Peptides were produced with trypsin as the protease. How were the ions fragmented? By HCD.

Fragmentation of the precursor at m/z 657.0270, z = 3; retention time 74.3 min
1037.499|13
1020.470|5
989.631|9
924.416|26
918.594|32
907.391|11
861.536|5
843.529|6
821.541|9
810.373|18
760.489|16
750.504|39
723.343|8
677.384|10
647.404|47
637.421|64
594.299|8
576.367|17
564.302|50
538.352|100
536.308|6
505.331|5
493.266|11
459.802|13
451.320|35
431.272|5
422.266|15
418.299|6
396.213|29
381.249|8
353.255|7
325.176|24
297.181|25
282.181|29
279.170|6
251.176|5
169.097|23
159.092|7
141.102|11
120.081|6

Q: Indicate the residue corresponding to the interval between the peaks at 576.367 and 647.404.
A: The separation is 71.037, consistent with alanine (A) at residue mass 71.037.

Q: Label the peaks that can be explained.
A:
y5: 594.30
y6: 723.34
y7: 810.37
y8: 924.42
y9: 1037.50
b1: 418.30
b2: 505.33
b3: 576.37
b4: 647.40
b5: 760.49
b6: 861.54
y8-NH3: 907.39
y9-NH3: 1020.47
b6-H2O: 843.53
immonium F: 120.08

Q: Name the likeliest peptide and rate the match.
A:
#1 [TMTpro]-LSAAITALNSESNFAR, 0.99

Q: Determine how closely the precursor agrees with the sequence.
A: Calculated m/z: 657.0273; error: -0.5 ppm.